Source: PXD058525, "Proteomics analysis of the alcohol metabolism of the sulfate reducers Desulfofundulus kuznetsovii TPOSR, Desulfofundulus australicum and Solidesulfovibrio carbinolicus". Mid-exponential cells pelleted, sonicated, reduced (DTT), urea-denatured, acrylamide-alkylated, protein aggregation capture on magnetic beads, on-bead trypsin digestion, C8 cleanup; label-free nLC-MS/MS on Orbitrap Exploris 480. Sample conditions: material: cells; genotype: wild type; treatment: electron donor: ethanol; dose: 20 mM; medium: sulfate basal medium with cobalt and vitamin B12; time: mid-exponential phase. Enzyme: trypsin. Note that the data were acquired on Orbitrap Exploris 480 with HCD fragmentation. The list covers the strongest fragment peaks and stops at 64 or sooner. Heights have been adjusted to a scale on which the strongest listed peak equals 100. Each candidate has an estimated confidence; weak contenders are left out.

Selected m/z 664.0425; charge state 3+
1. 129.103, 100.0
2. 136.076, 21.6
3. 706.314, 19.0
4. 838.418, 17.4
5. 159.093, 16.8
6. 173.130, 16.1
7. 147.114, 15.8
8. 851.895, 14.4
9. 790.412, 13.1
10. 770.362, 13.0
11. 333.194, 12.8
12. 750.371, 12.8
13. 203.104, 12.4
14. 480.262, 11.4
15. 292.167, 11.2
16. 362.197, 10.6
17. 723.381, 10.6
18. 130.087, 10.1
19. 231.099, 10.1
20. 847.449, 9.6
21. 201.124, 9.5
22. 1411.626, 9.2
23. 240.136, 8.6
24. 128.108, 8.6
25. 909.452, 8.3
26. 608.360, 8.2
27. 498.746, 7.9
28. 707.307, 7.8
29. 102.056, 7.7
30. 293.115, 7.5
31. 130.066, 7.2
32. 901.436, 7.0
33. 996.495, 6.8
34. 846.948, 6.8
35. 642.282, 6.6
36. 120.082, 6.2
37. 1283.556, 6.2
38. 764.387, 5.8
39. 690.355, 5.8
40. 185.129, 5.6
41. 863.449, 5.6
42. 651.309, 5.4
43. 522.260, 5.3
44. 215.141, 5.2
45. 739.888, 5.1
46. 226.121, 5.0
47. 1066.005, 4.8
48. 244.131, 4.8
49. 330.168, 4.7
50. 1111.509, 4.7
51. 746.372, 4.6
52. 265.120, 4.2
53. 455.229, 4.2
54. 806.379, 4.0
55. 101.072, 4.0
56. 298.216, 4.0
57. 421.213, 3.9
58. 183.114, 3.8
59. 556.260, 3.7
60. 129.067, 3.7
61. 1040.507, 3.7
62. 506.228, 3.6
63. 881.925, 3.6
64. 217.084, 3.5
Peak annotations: 147.114 is y1+, 690.355 is y13++, 739.888 is y14++, 790.412 is y15++, 846.948 is y16++, 185.129 is b2+, 298.216 is b3+, 129.103 is y1-H2O+, 130.087 is y1-NH3+, 101.072 is Imm-Q, 102.056 is Imm-E, 136.076 is Imm-Y, 847.449 is y16++ M+1
Best candidate: LAILTVSDGYGQAGREVLK [high]
Modifications: none; Calculated mass: 1989.0895 Da; Explained intensity: 34%; Bonds covered: 6 of 18; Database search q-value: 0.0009